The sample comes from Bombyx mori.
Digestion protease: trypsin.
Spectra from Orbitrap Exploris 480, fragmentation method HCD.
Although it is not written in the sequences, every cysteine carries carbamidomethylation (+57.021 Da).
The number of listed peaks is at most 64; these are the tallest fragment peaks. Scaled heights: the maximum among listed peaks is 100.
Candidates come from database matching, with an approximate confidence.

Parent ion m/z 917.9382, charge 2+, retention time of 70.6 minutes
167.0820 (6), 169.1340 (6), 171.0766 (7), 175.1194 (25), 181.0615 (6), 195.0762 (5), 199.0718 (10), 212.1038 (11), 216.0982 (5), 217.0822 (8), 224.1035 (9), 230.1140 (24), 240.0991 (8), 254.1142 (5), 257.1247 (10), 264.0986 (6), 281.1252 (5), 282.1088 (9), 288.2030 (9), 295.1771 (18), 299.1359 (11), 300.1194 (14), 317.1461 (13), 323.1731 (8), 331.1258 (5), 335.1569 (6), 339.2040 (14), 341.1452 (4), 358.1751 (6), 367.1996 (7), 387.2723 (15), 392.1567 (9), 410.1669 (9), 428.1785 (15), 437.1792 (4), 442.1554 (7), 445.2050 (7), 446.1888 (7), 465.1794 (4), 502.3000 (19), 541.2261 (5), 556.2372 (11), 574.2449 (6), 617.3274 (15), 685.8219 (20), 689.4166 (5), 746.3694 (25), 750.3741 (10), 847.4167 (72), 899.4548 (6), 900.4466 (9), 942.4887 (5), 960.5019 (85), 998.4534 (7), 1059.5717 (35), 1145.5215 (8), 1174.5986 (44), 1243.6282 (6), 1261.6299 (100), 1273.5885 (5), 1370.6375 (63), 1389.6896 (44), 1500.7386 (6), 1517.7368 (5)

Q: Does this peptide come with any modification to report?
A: No.

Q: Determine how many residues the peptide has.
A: The peptide has 16 residues.

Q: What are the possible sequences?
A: ESTQQSDVLTEDDVIR [almost certain]

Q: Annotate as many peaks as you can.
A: y11 = 1261.6299; y8 = 960.5019; y7 = 847.4167; y10 = 1174.5986; y12 = 1389.6896; y9 = 1059.5717; y1 = 175.1194; y6 = 746.3694; int. TQ = 230.1140; y4 = 502.3000; y5 = 617.3274; y3 = 387.2723; b4-H2O = 428.1785; b3-H2O = 300.1194; int. STQ = 317.1461; b5-H2O = 556.2372; int. TQ-H2O = 212.1038; int. STQ-H2O = 299.1359; int. QQ = 257.1247; b2-H2O = 199.0718; y13-H2O 2+ = 750.3741; y2 = 288.2030; b2 = 217.0822; b4 = 446.1888; int. STQQ = 445.2050; y11-H2O = 1243.6282; b5 = 574.2449; int. TQQ = 358.1751; y13 = 1517.7368; int. QSD = 331.1258; int. QS = 216.0982; y8-H2O = 942.4887